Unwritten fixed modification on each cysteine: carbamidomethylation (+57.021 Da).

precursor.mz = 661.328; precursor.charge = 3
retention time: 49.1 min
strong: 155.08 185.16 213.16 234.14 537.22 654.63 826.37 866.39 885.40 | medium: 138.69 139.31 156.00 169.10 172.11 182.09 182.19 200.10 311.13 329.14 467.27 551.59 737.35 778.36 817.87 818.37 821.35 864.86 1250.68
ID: LVTACDKQTVESIKENM(+15.99) (high)
Matched intensity: 38%; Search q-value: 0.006; Source protein: Glutamyl aminopeptidase (BATR1942_12735, A0ABM5M0B0); Position in protein: 341-357; Measured neutral mass: 1980.962 Da; Order not shown by the fragments: L1-V2, T3-V10, S12-I13, K14-M17
Fragment assignments:
ion	m/z
a2	185.16
y14-NH3++	826.37
y7	866.39
y4	537.22
b2	213.16
y15++	885.40
y6	737.35

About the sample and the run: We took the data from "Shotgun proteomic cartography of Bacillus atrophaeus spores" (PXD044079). The origin of the sample is Bacillus atrophaeus ATCC 9372. Sample details: strain: ATCC 9372; material: spores; extract: SDS-PAGE single band, trypsin digest. Digestion enzyme: trypsin. Acquisition instrument: Q Exactive HF.